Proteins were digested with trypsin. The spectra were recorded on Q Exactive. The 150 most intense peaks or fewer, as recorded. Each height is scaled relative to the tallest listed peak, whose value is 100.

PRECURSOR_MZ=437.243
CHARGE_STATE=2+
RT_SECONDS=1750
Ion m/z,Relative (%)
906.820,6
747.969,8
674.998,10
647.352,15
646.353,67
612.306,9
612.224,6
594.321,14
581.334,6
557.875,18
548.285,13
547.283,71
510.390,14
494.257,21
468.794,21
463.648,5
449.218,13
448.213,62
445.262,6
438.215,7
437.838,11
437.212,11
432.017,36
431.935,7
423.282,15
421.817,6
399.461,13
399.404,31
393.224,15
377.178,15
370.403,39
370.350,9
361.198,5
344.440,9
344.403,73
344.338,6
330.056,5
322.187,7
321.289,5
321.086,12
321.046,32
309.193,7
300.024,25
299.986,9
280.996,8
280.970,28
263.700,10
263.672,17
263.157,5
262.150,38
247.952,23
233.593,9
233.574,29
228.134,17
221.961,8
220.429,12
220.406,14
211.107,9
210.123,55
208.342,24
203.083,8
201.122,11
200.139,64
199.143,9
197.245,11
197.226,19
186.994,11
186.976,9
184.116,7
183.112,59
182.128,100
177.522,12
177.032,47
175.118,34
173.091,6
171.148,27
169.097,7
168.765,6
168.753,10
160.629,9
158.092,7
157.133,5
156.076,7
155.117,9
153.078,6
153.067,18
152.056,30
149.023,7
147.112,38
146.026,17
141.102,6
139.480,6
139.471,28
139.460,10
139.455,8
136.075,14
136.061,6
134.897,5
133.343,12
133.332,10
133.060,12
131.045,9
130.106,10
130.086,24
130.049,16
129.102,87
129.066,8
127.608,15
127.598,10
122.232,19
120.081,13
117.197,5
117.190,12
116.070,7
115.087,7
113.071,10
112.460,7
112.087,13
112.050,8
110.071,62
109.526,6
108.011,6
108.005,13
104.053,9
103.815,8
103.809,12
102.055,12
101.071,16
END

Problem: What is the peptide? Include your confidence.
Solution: {"QVVVADSR": 0.99}

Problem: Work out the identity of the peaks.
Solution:
* 547.283 = y5
* 646.353 = y6
* 200.139 = a2
* 448.213 = y4
* 210.123 = b2-H2O
* 262.150 = y2
* 175.118 = y1
* 228.134 = b2
* 101.071 = a1
* 647.352 = y6 M+1
* 377.178 = y3
* 594.321 = b6-H2O
* 548.285 = y5 M+1
* 449.218 = y4 M+1
* 112.087 = immonium R-NH3
* 211.107 = b2-NH3
* 309.193 = b3-H2O
* 158.092 = y1-NH3